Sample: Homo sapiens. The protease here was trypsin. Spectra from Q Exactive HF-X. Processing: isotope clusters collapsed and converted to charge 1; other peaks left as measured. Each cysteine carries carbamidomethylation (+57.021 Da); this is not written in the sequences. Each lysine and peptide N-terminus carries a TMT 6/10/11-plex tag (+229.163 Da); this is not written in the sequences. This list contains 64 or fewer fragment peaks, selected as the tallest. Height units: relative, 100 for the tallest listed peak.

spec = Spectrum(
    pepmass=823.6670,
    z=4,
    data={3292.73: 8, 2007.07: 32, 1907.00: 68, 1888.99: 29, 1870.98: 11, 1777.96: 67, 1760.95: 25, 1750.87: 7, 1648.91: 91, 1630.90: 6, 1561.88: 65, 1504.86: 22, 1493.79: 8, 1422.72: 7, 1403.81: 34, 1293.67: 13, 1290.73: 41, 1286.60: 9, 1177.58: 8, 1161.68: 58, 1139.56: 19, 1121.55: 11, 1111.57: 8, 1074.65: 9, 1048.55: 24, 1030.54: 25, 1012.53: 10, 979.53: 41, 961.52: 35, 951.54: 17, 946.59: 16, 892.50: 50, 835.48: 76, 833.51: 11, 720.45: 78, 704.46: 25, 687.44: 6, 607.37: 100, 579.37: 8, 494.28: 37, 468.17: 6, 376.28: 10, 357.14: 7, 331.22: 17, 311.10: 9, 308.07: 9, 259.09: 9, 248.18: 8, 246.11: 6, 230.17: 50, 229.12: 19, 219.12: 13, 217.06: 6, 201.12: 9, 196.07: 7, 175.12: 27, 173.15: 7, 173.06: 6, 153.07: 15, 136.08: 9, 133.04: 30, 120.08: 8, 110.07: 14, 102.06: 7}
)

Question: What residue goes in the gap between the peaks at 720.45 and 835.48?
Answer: Taking the difference yields 115.03, in agreement with aspartate (D), residue mass 115.03.

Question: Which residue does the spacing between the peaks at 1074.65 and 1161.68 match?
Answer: The spacing of 87.03 matches serine (S), whose residue mass is 87.03.

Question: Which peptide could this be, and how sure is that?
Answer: TYLLDGSCM[Oxidation]VEESGTLESQLEATKR (confidence 99%)

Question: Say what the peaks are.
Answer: 607.37 [b3], 1648.91 [y13], 720.45 [b4], 835.48 [b5], 1907.00 [y15], 1777.96 [y14], 1561.88 [y12], 1161.68 [y8], 230.17 [whole tag], 892.50 [b6], 979.53 [b7], 1290.73 [y9], 494.28 [b2], 961.52 [b7-18], 1403.81 [y10], 133.04 [imm(C(cam))], 1888.99 [y15-18], 175.12 [y1], 704.46 [y4], 1504.86 [y11], 229.12 [internal LD], 1139.56 [b8], 951.54 [a7], 331.22 [b1], 946.59 [y6], 833.51 [y5], 1121.55 [b8-18], 1286.60 [b9], 259.09 [internal EE], 308.07 [internal CM[Oxidation]], 201.12 [internal LD-28], 1074.65 [y7], 136.08 [imm(Y)], 579.37 [a3], 1111.57 [a8], 102.06 [imm(E)], 246.11 [internal SGT], 687.44 [y4-17], 173.06 [internal DG], 1630.90 [y13-18]

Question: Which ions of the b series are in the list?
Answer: b1, b2, b3, b4, b5, b6, b7, b8 and b9.

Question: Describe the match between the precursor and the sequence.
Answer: Referenced to the computed m/z of 823.6677, the error is -0.8 ppm.

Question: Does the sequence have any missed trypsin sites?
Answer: Missed cleavage count: 1; located after K24.

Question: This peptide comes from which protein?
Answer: Spectrin alpha chain, non-erythrocytic 1 (SPTAN1, Q13813), residues 2226 to 2250.